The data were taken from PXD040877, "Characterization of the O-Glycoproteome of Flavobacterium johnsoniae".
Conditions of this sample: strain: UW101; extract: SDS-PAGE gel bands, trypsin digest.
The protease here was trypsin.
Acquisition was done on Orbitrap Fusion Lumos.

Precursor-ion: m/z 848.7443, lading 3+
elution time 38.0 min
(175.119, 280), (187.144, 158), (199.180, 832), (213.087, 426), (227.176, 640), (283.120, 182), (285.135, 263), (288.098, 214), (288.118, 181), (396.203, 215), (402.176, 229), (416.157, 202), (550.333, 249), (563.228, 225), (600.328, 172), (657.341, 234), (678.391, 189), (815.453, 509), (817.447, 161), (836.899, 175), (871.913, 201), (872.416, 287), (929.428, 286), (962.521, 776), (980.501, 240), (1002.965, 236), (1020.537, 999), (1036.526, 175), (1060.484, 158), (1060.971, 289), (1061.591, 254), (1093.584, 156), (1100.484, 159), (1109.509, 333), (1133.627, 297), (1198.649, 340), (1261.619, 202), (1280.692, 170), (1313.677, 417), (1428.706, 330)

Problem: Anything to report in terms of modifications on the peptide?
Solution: Yes, this peptide carries deamidation on N11.

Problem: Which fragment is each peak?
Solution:
199.180 → a2
962.521 → y7
227.176 → b2
815.453 → y6
213.087 → int. PD
1313.677 → y10
1198.649 → y9
1428.706 → y11
872.416 → y14^2 13C
929.428 → y15^2
175.119 → y1
285.135 → int. FH
1061.591 → y8
550.333 → y4
1002.965 → y16^2
657.341 → y10^2
871.913 → y14^2
678.391 → y5
1100.484 → y18-NH3^2
1060.484 → y17^2

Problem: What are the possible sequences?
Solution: IITPDFDANEN(+0.98)DHVFHQYVLR - 95%

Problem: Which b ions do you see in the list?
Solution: b2.